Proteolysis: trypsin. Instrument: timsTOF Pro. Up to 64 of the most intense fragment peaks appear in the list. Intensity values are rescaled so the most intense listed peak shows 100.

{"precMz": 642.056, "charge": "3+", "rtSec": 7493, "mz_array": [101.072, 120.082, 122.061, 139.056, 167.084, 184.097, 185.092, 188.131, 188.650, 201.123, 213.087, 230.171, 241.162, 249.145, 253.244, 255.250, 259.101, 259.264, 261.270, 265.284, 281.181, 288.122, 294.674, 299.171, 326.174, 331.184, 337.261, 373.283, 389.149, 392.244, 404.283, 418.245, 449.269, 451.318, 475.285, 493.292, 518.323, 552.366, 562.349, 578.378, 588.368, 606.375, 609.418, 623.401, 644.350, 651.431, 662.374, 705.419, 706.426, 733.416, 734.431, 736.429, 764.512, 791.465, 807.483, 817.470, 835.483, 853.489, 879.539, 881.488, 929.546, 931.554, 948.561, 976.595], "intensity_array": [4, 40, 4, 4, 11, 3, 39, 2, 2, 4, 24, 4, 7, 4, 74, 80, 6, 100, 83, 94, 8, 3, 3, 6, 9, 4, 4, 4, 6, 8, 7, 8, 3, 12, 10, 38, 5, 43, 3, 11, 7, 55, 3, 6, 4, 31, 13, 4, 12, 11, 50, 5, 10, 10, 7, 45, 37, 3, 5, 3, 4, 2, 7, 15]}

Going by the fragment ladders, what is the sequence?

The precursor at m/z 642.056 with charge 3+ has a neutral mass of 1923.146 Da.

With water plus a proton (19.018) as the starting point, the y ladder from the C-terminus reads:
y1 451.318: +432.300 = K(+304.21)
y2 552.366: +101.048 = T
y3 651.431: +99.065 = V
y4 764.512: +113.081 = L/I
y5 879.539: +115.027 = D
y6 976.595: +97.056 = P
Step from the final y ion to the whole peptide (MH+): 947.56 = a stretch of undetermined residues

b series, N-terminal end first, starting from the mass of a proton (1.007):
b1 392.244: +391.237 = S with the terminal +304.21
b2 493.292: +101.048 = T
b3 606.375: +113.083 = L/I
b4 734.431: +128.056 = Q
b5 835.483: +101.052 = T
b6 948.561: +113.078 = L/I

Peptide match [TMTpro]-STLQTLPDIVTK[TMTpro]; calc. mass 1923.154 Da. The steps do not tell L from I, so the letters chosen there are not shown by the ladders.

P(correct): 99%
Fragment matches: 606.375: b3, 734.431: b4, 817.470: b5-H2O, 552.366: y2, 493.292: b2, 835.483: b5, 651.431: y3, 976.595: y6, 451.318: y1, 578.378: a3, 475.285: b2-H2O, 764.512: y4, 392.244: b1, 588.368: b3-H2O, 948.561: b6, 807.483: a5, 879.539: y5